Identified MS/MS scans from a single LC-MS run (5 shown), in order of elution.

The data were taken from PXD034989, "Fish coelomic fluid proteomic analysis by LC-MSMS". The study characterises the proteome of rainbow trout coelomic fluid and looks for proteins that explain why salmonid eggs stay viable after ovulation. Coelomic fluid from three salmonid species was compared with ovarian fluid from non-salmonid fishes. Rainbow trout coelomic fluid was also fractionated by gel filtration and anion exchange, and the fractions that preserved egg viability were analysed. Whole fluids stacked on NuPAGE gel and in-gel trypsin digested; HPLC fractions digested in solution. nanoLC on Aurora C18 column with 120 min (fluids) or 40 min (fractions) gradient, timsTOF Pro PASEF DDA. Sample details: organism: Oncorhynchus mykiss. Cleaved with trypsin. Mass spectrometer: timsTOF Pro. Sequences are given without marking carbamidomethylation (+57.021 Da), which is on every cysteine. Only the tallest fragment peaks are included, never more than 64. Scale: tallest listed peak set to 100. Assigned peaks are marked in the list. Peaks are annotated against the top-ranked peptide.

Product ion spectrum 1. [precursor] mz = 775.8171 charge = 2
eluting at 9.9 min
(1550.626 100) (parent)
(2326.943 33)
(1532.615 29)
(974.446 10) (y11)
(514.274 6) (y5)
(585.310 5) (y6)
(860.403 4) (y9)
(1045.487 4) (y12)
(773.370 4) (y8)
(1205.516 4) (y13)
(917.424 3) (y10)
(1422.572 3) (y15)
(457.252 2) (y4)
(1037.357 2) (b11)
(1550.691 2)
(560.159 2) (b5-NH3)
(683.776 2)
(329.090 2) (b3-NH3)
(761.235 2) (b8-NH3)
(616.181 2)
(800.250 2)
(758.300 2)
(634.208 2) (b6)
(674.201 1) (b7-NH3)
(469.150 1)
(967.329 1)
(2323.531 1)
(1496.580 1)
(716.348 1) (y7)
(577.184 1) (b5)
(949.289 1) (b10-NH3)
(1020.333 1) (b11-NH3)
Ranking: {"QGCCAGGSGMAGPGQR": "99%"}
Monoisotopic mass: 1549.6184 Da | Share of listed intensity explained: 68% | Bond coverage: 11 of 15 | Order not shown by the fragments: G2-C3, P13-R16

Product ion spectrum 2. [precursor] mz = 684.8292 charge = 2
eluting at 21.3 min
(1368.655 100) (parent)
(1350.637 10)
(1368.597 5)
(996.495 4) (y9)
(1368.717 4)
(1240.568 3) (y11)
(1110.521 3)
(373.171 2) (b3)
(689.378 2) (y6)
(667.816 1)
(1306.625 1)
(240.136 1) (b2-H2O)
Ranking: {"KEDGSYAAWVSR": "90%"}
Monoisotopic mass: 1367.6470 Da | Share of listed intensity explained: 82% | Bond coverage: 3 of 11 | Order not shown by the fragments: E2-D3, G4-Y6, A7-R12

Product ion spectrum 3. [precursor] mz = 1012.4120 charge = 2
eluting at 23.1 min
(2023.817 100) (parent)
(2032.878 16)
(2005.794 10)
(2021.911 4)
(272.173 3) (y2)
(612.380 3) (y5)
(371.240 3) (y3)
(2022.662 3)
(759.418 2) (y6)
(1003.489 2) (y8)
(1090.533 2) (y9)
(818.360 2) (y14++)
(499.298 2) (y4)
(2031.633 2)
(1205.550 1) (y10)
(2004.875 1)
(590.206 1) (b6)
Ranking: {"DSADNSNDDSDEM(ox)IQVPR": "90%"}
Monoisotopic mass: 2022.8073 Da | Share of listed intensity explained: 77% | Bond coverage: 10 of 17 | Order not shown by the fragments: D1-D4, N5-S6, N7-D8, D11-E12, P17-R18

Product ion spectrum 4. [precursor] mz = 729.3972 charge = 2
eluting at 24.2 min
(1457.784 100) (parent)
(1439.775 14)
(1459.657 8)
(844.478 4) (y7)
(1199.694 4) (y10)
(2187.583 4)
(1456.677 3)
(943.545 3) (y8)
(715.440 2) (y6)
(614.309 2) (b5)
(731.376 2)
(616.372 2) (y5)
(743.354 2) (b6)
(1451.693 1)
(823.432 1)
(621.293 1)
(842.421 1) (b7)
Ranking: {"EEQKVEVLDQLK": "90%"}
Monoisotopic mass: 1456.7773 Da | Share of listed intensity explained: 77% | Bond coverage: 5 of 11 | Order not shown by the fragments: Q3-K4, L8-K12

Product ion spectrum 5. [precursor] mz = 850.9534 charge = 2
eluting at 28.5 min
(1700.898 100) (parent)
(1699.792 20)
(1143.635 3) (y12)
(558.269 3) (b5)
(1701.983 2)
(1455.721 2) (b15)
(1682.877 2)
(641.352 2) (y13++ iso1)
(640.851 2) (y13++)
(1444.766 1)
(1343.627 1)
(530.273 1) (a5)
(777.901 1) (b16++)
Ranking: {"SGIYHGGANGVTLDLVK": "90%"}
Monoisotopic mass: 1699.8893 Da | Share of listed intensity explained: 81% | Bond coverage: 4 of 16 | Order not shown by the fragments: S1-Y4, G6-L15